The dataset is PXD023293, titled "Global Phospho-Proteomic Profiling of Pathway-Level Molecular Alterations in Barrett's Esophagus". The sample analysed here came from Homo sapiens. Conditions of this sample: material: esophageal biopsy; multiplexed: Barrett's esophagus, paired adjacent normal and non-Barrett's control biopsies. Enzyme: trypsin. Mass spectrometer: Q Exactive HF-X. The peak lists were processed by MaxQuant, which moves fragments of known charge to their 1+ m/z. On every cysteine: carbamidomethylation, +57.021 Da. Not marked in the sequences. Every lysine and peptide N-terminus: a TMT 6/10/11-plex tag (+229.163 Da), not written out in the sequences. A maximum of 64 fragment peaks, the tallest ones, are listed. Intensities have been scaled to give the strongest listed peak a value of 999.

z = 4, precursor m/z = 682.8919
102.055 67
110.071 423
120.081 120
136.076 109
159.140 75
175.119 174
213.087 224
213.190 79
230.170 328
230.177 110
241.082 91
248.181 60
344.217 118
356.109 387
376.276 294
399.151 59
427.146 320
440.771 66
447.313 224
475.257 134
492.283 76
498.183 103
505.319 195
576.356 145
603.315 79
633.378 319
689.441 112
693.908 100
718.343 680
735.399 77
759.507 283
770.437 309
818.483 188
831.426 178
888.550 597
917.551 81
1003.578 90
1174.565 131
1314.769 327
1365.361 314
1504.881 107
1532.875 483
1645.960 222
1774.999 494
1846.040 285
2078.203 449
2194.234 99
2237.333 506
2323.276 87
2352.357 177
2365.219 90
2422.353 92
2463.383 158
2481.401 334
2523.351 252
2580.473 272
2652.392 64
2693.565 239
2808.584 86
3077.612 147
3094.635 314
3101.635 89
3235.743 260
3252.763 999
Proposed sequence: EIQEKLDAFIEALHQEK
Estimated probability: 0.99
Modifications: only the fixed ones | Chemical formula: C115[13C]12H205N26[15N]3O36 | Theoretical neutral mass: 2727.5416 Da | Error: -1.1 ppm | Share of listed intensity explained: 28% | Bonds covered: 9 of 16 | Source protein: Dynamin-like GTPase OPA1, mitochondrial (OPA1, O60313) | Position in protein: 944-960 | Protein's organism: Homo sapiens | Order not fixed by the main ion series: E1-D7, A8-F9
Peak identities:
ion	m/z
b11	1774.999
b9	1532.875
immonium H	110.071
cleaved tag	230.170
b7	1314.769
y3	633.378
y4	770.437
y1	376.276
b12	1846.040
b10	1645.960
y2	505.319
immonium F	120.081
a9	1504.881
immonium E	102.055